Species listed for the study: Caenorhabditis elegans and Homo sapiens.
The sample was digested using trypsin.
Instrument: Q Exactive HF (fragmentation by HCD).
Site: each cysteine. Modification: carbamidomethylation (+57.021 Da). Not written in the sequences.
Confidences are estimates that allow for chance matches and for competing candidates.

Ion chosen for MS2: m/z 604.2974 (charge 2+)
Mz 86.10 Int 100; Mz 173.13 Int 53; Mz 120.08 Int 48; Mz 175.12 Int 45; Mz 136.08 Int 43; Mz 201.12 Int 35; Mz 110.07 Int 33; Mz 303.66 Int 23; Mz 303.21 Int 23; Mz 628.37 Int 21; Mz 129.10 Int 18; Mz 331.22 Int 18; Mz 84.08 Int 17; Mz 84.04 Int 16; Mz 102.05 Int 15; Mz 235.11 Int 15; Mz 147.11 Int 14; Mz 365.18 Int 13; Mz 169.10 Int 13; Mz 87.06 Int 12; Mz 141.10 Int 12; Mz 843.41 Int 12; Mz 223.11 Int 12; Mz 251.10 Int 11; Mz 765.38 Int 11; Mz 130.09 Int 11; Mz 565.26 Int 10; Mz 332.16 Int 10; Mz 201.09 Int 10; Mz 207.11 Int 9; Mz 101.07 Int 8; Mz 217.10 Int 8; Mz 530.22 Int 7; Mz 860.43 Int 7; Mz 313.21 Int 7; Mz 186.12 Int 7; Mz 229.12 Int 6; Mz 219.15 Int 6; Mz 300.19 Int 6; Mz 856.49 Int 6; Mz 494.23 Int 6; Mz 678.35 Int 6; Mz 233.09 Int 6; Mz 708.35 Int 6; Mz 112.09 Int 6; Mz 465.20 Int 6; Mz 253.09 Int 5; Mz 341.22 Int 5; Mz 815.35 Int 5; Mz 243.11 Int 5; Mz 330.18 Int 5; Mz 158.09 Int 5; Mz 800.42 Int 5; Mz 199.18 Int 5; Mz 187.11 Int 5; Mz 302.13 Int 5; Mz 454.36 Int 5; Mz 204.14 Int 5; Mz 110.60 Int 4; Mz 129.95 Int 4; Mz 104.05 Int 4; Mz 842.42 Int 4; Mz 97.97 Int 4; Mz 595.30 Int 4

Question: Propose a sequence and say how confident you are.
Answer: SLNQSLAEW(+31.99)K
Chance of being right: 0.90

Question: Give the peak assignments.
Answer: 147.11 [y1+ +K], 365.18 [y2+ +W(+31.99)], 494.23 [y3+ +E], 565.26 [y4+ +A], 678.35 [y5+ +L], 765.38 [y6+ +S], 201.12 [b2+ +SL], 843.41 [b8+], 129.10 [y1-H2O+], 130.09 [y1-NH3+], 173.13 [a2+], 595.30 [parent-H2O++], 84.04 [imm. E-H2O], 84.08 [imm. K-NH3], 86.10 [imm. L/I], 87.06 [imm. N], 101.07 [imm. Q], 102.05 [imm. E]